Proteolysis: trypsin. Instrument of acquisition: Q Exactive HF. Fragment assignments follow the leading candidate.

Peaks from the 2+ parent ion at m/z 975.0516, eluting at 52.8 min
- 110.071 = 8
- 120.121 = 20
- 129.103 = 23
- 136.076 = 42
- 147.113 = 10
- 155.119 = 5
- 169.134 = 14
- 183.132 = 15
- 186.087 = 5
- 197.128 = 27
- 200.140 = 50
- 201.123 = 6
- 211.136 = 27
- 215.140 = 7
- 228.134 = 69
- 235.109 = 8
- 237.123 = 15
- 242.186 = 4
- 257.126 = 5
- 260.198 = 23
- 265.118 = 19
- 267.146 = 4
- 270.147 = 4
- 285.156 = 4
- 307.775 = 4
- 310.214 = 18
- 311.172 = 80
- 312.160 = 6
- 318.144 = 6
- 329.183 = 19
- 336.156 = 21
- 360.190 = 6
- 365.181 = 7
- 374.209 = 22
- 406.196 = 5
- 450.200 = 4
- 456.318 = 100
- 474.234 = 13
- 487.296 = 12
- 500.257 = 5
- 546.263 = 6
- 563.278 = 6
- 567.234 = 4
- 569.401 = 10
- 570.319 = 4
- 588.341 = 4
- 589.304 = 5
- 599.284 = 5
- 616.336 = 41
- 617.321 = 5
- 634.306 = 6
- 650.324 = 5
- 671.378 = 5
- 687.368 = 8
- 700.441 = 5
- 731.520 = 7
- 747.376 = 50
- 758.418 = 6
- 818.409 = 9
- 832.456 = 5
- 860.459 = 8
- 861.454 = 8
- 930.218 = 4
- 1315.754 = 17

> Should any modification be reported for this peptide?
Nope.

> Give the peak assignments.
y(1) 147.11, y(2) 260.20, y(4) 456.32, y(5) 569.40, y(6) 700.44, y(11) 1315.75, b(2) 228.13, b(3) 329.18, b(5) 563.28, y(1)-H2O 129.10, y(2)-H2O 242.19, b(3)-H2O 311.17, b(3)-NH3 312.16, b(4)-H2O 474.23, b(5)-NH3 546.26, a(2) 200.14, internal PV-CO 169.13, internal PV 197.13, internal LT 215.14, internal YA 235.11, internal TY-CO 237.12, internal TY 265.12, internal IPV 310.21, internal TYA-H2O 318.14, internal TYA 336.16, internal PLY 374.21, internal YLE 406.20, internal PLYL 487.30, internal PLYLE 616.34, internal PLYLEM 747.38, Imm-Y 136.08

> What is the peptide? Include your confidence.
NLTYAAPLYLEMIPVIK (99%)

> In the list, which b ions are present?
b2, b3 and b5.

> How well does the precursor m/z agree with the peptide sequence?
The computed m/z is 975.0445; the error is therefore +7.3 ppm.

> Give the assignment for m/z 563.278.
You are looking at b(5) at m/z 563.278, which corresponds to the first 5 residues (NLTYA), charge 1+.